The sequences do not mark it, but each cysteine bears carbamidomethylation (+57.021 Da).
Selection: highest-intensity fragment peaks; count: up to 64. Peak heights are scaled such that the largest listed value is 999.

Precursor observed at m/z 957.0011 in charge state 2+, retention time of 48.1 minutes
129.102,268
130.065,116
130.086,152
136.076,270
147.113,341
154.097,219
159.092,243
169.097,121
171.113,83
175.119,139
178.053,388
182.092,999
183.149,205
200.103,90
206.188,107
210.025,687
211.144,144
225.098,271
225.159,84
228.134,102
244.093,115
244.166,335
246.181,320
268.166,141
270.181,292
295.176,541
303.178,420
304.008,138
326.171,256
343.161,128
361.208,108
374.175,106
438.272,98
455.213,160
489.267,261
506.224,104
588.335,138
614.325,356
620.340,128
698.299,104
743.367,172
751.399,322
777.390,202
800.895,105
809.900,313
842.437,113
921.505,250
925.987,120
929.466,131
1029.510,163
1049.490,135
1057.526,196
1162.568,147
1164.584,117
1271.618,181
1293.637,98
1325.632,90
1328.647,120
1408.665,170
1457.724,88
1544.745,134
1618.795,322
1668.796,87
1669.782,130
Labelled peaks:
y1 +R	175.119
y2 +Q	303.178
y5 +PVD	614.325
y6 +E	743.367
y7 +V	842.437
y8 +S	929.466
y9 +Q	1057.526
y11 +DV	1271.618
y13 +SV	1457.724
y14 +S	1544.745
b2 +GL	171.113
b3 +V	270.181
b5-H2O	438.272
Sequence: GLVVSSVDVQSVEPVDQR, confident
Modified residues: none; Monoisotopic mass: 1911.9902 Da; Matched intensity: 18%; Bonds covered: 12 of 17; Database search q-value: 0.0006; Protein match: Major vault protein (MVP, Q14764); Protein positions: 632-649; Neutral mass: 1911.988 Da; Cleavage: one end was not made by the enzyme

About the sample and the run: The sample originates from Homo sapiens. Conditions of this sample: material: oocyte (single cell); time: metaphase II; treatment: in vitro maturation. Cleaved with trypsin. Peptides were fragmented with HCD and the spectra were recorded on Q Exactive HF.